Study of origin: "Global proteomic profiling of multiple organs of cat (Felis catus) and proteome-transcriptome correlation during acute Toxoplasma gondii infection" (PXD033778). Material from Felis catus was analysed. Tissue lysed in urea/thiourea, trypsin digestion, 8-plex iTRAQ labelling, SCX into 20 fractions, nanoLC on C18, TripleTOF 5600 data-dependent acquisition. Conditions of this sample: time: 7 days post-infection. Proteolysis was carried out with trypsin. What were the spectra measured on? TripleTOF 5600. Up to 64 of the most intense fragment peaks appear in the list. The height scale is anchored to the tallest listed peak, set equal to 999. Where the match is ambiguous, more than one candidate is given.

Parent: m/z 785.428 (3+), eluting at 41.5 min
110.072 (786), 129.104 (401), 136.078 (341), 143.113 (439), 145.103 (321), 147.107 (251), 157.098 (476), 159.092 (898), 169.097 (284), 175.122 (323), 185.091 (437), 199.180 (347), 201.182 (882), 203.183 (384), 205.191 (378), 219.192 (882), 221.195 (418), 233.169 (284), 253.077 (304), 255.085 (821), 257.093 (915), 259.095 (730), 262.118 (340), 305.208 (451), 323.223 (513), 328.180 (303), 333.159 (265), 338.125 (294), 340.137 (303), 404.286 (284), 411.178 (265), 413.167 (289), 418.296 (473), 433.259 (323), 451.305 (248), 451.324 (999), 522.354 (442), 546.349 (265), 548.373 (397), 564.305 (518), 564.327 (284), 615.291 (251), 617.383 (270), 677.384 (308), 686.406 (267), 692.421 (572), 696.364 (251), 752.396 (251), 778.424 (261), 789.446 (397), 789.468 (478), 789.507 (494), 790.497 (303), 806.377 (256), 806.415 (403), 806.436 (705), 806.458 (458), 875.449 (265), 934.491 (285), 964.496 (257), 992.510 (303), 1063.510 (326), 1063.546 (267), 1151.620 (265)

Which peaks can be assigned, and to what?
y1 = 451.324 | y2 = 548.373 | y4 = 692.421 | y5 = 789.468 | b1 = 433.259 | b2 = 564.305 | b3 = 677.384 | b4 = 806.436 | b5 = 992.510 | b6 = 1063.546 | int. GGF = 262.118 | Imm-W = 159.092 | intact tag = 305.208

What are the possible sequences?
(itraq8)-QMIEWALGGFQPSGPK(itraq8) (0.99)

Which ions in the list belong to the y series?
y1, y2, y4 and y5.